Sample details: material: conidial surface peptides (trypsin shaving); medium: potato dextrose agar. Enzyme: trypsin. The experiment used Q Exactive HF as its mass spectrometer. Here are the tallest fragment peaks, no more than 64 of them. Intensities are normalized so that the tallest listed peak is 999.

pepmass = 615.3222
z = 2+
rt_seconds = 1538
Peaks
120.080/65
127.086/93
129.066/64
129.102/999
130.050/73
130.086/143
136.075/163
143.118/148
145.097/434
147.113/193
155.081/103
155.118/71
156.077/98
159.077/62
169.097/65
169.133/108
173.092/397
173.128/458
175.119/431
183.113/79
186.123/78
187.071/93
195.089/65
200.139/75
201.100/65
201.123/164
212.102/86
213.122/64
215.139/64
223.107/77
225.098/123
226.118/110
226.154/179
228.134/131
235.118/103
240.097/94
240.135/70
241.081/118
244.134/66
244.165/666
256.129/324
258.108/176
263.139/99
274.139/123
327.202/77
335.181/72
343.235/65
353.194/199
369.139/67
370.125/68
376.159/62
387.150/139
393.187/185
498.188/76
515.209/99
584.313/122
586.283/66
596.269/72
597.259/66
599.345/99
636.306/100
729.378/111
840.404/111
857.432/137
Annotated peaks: y1 = 147.11, y2 = 244.17, y3 = 343.24, y6 = 729.38, y7 = 857.43, b2 = 173.09, b3 = 274.14, y1-H2O = 129.10, y1-NH3 = 130.09, y2-H2O = 226.15, y7-NH3 = 840.40, b2-H2O = 155.08, b3-H2O = 256.13, a2 = 145.10, int. QEE-H2O = 369.14, int. QEE = 387.15, int. QEEQ = 515.21
Interpretation: TATVQEEQVPK (99%)
Mods: none
Elemental formula: C52H88N14O20
Explained intensity: 45%
Cleavages seen: 7 of 10
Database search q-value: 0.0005
Measured neutral mass: 1228.630 Da